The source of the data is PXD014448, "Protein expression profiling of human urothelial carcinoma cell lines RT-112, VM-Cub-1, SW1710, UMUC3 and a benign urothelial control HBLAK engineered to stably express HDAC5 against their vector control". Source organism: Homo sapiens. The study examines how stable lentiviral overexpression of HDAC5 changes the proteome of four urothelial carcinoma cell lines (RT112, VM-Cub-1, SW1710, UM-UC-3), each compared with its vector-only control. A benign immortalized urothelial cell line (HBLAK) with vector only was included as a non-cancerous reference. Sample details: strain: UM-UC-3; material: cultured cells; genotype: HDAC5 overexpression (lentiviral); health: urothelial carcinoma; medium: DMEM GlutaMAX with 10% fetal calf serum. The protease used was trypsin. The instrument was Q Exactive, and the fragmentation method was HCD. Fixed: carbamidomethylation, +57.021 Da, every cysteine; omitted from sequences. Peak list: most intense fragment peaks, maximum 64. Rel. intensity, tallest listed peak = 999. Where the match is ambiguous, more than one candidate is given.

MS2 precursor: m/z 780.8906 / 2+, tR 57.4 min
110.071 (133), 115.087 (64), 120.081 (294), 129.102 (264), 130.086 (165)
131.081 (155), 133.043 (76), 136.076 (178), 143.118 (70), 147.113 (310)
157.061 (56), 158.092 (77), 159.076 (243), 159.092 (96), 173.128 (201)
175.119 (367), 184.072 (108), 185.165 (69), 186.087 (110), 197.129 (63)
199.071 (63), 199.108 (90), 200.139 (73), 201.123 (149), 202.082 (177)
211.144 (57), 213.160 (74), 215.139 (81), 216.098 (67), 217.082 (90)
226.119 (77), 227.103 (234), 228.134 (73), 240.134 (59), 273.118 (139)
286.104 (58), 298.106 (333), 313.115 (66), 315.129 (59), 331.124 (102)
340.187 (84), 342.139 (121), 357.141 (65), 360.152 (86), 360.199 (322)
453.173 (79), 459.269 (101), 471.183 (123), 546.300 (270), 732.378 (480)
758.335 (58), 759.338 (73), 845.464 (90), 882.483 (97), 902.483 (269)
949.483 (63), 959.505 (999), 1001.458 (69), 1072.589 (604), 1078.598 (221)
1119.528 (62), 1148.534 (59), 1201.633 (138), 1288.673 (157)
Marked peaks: 175.12 is y1+ | 360.20 is y3+ | 459.27 is y4+ | 546.30 is y5+ | 732.38 is y6+ | 845.46 is y7+ | 902.48 is y8+ | 959.51 is y9+ | 1072.59 is y10+ | 1201.63 is y11+ | 1288.67 is y12+ | 159.08 is b2+ | 273.12 is b3+ | 360.15 is b4+ | 158.09 is y1-NH3+ | 342.14 is b4-H2O+ | 471.18 is b5-H2O+ | 131.08 is a2+ | 184.07 is NS-H2O internal | 186.09 is AN internal | 199.07 is SE-H2O internal | 202.08 is NS internal | 217.08 is SE internal | 228.13 is LGG internal | 313.12 is NSE-H2O internal | 331.12 is NSE internal | 159.09 is imm(W)
Plausible peptides:
#1 SANSELGGIWSVGQR, probability 0.99
Elemental formula: C66H105N21O23 | Explained intensity: 57% | Species: Homo sapiens